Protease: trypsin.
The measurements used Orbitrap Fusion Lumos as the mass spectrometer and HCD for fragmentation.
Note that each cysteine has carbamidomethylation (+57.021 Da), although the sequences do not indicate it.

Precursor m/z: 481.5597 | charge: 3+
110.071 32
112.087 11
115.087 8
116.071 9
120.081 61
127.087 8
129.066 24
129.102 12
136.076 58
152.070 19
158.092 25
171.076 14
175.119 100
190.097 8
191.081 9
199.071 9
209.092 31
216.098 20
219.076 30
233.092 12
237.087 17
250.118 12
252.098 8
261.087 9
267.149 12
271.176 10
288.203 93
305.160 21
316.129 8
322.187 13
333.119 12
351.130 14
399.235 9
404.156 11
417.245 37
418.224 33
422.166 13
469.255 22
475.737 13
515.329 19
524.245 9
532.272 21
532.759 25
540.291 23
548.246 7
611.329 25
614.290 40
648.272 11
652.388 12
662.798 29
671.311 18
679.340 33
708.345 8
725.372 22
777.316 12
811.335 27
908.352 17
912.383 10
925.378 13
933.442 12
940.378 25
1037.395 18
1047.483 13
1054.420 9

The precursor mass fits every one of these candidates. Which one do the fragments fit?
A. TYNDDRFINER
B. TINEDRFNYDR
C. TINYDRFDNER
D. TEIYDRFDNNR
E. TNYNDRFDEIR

TNYNDRFDEIR, listed as E. Matched b and y ions by option: 4 for A, 2 for B, 2 for C, 2 for D and 11 for E.

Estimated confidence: almost certain
Explained peaks: y1 = 175.119, y2 = 288.203, immonium F = 120.081, immonium Y = 136.076, y9^2+ = 614.290, y3 = 417.245, y6^2+ = 418.224, y5 = 679.340, y10-17^2+ = 662.798, y1-17 = 158.092, y8^2+ = 532.759, y4 = 532.272, b2 = 216.098, y10^2+ = 671.311, y7^2+ = 475.737, y8-17 = 1047.483, y7-17 = 933.442, immonium R-17 = 112.087, y2-17 = 271.176, y8-17^2+ = 524.245, y3-18 = 399.235, b2-17 = 199.071, internal-RFDE = 548.246